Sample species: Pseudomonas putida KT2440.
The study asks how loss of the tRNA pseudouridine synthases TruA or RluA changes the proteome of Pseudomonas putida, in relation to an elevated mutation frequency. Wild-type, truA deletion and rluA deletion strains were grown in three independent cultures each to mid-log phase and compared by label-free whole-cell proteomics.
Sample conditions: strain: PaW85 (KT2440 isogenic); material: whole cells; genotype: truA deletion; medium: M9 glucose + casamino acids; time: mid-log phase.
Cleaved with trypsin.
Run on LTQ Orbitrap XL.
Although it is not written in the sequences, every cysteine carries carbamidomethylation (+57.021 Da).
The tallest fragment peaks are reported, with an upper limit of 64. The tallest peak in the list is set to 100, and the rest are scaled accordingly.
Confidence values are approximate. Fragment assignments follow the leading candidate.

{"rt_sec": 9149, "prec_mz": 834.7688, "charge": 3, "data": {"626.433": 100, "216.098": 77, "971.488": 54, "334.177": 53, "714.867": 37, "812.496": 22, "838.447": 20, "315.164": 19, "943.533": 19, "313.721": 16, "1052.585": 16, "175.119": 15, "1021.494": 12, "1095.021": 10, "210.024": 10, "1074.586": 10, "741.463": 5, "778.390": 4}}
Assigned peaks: y(1) = 175.119 | y(5) = 626.433 | y(5) 2+ = 313.721 | y(6) = 741.463 | y(7) = 812.496 | y(8) = 943.533 | y(9) = 1074.586 | y(17) 2+ = 971.488 | b(3) = 334.177 | b(13) 2+ = 714.867
Matches:
1. VAYVKPHGALYNDMMADPLKLR: 0.90
Intensity explained: 66%
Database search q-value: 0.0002
Observed mass: 2501.285 Da